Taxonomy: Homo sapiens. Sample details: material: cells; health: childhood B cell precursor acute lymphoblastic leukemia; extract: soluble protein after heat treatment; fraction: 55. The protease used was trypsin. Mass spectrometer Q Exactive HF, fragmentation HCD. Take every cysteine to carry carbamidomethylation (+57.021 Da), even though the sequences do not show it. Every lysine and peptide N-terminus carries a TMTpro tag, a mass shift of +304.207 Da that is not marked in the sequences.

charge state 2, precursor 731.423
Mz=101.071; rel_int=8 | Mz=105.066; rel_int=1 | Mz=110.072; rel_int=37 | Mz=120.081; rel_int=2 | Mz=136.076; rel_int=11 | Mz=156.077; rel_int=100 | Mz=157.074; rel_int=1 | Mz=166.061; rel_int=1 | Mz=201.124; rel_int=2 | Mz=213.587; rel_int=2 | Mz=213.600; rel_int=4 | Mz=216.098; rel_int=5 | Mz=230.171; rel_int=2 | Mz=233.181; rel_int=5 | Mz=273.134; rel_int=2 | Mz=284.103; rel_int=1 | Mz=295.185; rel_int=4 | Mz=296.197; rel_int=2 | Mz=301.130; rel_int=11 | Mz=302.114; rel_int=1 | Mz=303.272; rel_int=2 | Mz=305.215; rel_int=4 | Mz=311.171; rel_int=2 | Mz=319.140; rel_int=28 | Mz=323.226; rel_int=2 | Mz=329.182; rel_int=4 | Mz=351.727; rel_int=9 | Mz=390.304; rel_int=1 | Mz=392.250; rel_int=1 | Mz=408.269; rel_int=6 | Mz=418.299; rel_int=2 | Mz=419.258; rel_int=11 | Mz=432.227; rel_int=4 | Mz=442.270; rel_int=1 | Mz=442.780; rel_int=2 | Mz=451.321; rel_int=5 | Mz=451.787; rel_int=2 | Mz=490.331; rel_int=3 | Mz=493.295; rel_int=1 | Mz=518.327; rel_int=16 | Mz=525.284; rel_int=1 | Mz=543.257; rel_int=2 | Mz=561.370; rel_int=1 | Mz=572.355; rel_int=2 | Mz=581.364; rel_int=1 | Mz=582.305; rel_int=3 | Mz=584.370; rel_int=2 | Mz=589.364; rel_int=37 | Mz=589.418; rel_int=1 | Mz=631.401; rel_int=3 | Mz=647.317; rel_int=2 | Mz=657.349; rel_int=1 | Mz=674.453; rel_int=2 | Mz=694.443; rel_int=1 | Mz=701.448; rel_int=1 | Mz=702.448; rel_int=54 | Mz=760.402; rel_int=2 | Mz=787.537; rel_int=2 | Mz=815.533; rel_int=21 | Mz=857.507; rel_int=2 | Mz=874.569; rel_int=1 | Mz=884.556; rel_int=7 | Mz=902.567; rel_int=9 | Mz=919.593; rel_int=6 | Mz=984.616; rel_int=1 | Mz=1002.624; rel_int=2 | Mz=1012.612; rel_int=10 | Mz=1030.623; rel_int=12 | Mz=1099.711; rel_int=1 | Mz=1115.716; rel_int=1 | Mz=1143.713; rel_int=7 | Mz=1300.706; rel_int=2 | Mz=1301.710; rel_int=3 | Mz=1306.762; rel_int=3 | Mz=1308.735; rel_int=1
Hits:
1. NVALLSQLYH	near certain
Modified residues: only the fixed ones; Molecular formula: C61[13C]7H109N15[15N]2O18; Theoretical neutral mass: 1460.8312 Da; Matched intensity: 81%; Cleavages seen: 9 of 9; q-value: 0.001; Protein match: ELAV-like protein 1 (ELAVL1, Q15717); Location: 192-201; Precursor neutral mass: 1460.831 Da; Order not fixed by the main ion series: none
Matched peaks:
| m/z | ion |
|---|---|
| 101.071 | imm Q |
| 110.072 | imm H |
| 136.076 | imm Y |
| 156.077 | y1 |
| 201.124 | internal-LS |
| 216.098 | internal-SQ |
| 301.130 | y2-18 |
| 305.215 | intact tag |
| 311.171 | internal-LSQ-18 |
| 319.140 | y2 |
| 329.182 | internal-LSQ |
| 419.258 | b1 |
| 432.227 | y3 |
| 442.270 | internal-LLSQ |
| 490.331 | a2 |
| 518.327 | b2 |
| 543.257 | y4-17 |
| 561.370 | a3 |
| 589.364 | b3 |
| 647.317 | y5 |
| 674.453 | a4 |
| 702.448 | b4 |
| 760.402 | y6 |
| 787.537 | a5 |
| 815.533 | b5 |
| 874.569 | a6 |
| 884.556 | b6-18 |
| 902.567 | b6 |
| 1002.624 | a7 |
| 1012.612 | b7-18 |
| 1030.623 | b7 |
| 1115.716 | a8 |
| 1143.713 | b8 |
| 1306.762 | b9 |